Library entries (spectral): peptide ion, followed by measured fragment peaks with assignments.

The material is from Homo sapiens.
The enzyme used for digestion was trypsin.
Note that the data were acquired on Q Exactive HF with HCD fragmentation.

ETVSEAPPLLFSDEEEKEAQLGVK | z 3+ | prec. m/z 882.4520
1015.030(100) = y_18 2+
1172.630(17)
966.501(15) = y_17 2+
1608.783(14) = y_14
213.087(12) = b_2-H2O
1050.539(11) = y_19 2+
1461.704(9) = y_13
677.021(9)
129.102(8) = y_1-H2O
175.120(8)
136.076(7)
312.155(7) = b_3-H2O
1171.629(7)
231.097(7) = b_2
199.071(7) = int SE-H2O
217.082(6) = int SE
1259.649(6) = y_11
1130.616(6) = y_10
1006.025(6) = y_18-H2O 2+
288.120(5) = int SEA
421.280(5) = int PPLL
1721.875(5) = y_15
308.197(5) = y_6 2+
381.180(5)
169.097(5) = int AP
861.434(5) = y_15 2+
662.269(5)
215.139(5)
1157.537(5)
195.076(5)
372.179(4)
1019.483(4)
303.203(4) = y_3
147.113(4) = y_1
399.190(4) = b_4-H2O
416.288(4) = y_4
266.151(4) = int APP
579.244(4)
916.520(4)
1435.765(4)
718.386(4)
197.129(4)
528.230(4) = b_5-H2O
1374.678(4) = y_12
586.814(4)
1201.646(4)
185.093(4)
243.135(4)
744.419(4) = y_7
480.170(4)
141.102(4) = int AP-CO
211.144(4) = int PL
1031.543(4)
615.381(4) = y_6
298.141(4) = int EAP
1001.552(3) = y_9
832.942(3)
1158.576(3) = y_21 2+
1028.489(3)
1174.571(3)
223.108(3)
933.979(3)
412.219(3)
1131.592(3)
294.146(3)
770.403(3)
838.893(3)
203.103(3) = a_2
1018.490(3)
316.151(3) = int VSE
201.124(3) = int TV
1044.429(3)
173.129(3) = int TV-CO
1027.498(3)
185.166(3)
873.417(3)
680.289(3)
1285.663(3)
927.974(3)
183.150(3) = int PL-CO
525.306(3)
1485.717(3)
424.180(3)
201.088(3) = int EA
140.071(3)
643.355(3)
187.107(3) = int VS
898.458(3)
804.893(3) = y_14 2+
1143.503(3)
731.344(3) = y_13 2+
284.160(2)
270.146(2)
259.093(2) = int EE
586.314(2)
616.305(2)
510.218(2)
1414.719(2)
1156.563(2)
284.124(2)
Estimated confidence: firm